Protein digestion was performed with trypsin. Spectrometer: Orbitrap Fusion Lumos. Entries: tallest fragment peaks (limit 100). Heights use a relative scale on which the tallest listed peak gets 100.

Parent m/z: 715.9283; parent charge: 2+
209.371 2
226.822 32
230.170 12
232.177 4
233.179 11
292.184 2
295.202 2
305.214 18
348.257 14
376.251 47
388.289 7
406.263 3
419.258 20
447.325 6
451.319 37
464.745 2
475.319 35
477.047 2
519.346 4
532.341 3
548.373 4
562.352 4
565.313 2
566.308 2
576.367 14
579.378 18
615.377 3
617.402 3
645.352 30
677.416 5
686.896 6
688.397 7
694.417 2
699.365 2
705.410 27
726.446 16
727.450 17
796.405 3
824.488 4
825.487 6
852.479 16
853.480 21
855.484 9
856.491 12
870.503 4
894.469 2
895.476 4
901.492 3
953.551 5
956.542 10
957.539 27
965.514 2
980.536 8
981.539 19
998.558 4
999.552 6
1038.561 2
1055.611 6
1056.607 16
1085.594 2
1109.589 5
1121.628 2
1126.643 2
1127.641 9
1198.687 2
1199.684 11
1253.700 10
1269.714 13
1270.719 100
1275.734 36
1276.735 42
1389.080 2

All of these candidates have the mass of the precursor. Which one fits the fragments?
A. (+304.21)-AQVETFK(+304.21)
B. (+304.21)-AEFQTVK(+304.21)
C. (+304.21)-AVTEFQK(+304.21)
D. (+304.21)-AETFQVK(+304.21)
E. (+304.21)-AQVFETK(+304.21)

(+304.21)-AVTEFQK(+304.21), labeled C.

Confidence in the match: 99%
Peak identities: 451.319 is y1 +K(+304.21); 579.378 is y2 +Q; 726.446 is y3 +F; 855.484 is y4 +E; 956.542 is y5 +T; 1055.611 is y6 +V; 376.251 is b1 +(+304.21)-A; 475.319 is b2 +V; 576.367 is b3 +T; 705.410 is b4 +E; 852.479 is b5 +F; 980.536 is b6 +Q; 562.352 is y2-NH3; 348.257 is a1; 447.325 is a2; 548.373 is a3; 677.416 is a4; 824.488 is a5; 305.214 is tag ion